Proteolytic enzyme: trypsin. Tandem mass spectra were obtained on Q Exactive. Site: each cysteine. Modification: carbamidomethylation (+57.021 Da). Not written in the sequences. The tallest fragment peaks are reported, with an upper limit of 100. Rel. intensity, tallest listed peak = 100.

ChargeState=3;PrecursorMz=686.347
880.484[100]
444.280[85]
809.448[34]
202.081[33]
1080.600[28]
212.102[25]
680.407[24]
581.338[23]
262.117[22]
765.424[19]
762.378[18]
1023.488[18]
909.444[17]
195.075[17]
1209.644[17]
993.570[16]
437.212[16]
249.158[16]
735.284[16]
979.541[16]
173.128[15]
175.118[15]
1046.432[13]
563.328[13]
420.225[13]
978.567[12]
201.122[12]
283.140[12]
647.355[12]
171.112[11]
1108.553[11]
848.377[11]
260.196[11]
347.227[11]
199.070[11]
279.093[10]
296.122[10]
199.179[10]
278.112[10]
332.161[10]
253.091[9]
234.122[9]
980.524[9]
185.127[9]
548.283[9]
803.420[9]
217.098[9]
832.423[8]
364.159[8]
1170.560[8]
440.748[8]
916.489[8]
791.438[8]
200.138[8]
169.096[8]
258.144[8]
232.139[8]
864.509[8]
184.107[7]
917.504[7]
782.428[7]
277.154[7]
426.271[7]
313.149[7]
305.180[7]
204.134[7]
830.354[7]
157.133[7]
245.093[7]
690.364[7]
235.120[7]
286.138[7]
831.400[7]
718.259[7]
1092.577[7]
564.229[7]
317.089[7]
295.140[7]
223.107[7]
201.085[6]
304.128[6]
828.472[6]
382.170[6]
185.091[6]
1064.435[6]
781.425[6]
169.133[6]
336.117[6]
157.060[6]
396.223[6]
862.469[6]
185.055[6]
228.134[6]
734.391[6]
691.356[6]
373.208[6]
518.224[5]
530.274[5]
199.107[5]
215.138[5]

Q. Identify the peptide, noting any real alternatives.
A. NPTSYDGLESIAEVHPSIK
Match confidence: 99%

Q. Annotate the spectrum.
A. {"internal-IA-CO": 157.133, "internal-GL": 171.112, "internal-SI-CO": 173.128, "a2": 184.107, "internal-PS": 185.091, "internal-IA": 185.127, "b2-NH3": 195.075, "internal-PT": 199.107, "internal-AE": 201.085, "internal-SI": 201.122, "b2": 212.102, "y2": 260.196, "internal-PTS": 286.138, "b3-H2O": 295.140, "b3-NH3": 296.122, "b3": 313.149, "internal-YDG": 336.117, "y3": 347.227, "b4-H2O": 382.170, "y7-H2O 2+": 396.223, "y4-H2O": 426.271, "internal-AEVH": 437.212, "y8 2+": 440.748, "y4": 444.280, "y5-H2O": 563.328, "internal-PTSYD": 564.229, "y5": 581.338, "y6": 680.407, "b7-NH3": 718.259, "b7": 735.284, "y7-H2O": 791.438, "y7": 809.448, "b8": 848.377, "y8-H2O": 862.469, "y8": 880.484, "y9": 993.570, "b10-H2O": 1046.432, "y10": 1080.600, "y11": 1209.644}